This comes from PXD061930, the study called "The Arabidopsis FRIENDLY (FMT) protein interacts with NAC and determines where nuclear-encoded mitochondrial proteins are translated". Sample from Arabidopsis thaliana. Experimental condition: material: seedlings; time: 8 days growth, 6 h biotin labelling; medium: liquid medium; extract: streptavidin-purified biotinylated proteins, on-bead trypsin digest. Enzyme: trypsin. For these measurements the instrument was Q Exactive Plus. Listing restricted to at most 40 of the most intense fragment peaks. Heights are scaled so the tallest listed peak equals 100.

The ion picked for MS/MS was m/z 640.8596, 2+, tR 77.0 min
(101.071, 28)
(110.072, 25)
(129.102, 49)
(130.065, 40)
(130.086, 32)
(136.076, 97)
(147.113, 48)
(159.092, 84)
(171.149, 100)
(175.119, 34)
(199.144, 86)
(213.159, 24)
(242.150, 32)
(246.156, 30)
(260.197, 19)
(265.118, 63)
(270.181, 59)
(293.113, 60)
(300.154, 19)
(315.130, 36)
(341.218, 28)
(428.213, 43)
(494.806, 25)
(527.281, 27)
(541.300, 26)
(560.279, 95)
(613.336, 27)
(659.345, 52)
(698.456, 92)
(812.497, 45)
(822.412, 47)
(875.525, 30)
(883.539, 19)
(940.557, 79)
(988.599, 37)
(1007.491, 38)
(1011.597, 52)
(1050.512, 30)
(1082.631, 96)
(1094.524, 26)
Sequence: YELDKTTGLIK (fairly high)
Mods: none; Elemental formula: C58H97N13O19; Calculated mass: 1279.7024 Da; Matched intensity: 25%; Cleavages seen: 4 of 10; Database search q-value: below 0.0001; Source protein: Soluble inorganic pyrophosphatase 4 (PPA4, Q9LFF9); Location: 67-77; Species: Arabidopsis thaliana; Observed mass: 1279.705 Da; Order not shown by the fragments: Y1-E2, D4-L9
Identified fragments: imm(Y) at 136.076 | a2 at 265.118 | b2 at 293.113 | y1-H2O at 129.102 | y1 at 147.113 | y9 at 988.599 | y1-NH3 at 130.086 | y8 at 875.525 | y9^2+ at 494.806 | y2 at 260.197
Probable co-eluting peptide: VVAAGANPVLITR (2+, m/z 640.89): y1 at 175.119 | b2 at 199.144 | b3 at 270.181 | b4 at 341.218 | y6 at 698.456 | y7 at 812.497 | y8 at 883.539 | y9 at 940.557 | y10 at 1011.597 | y11 at 1082.631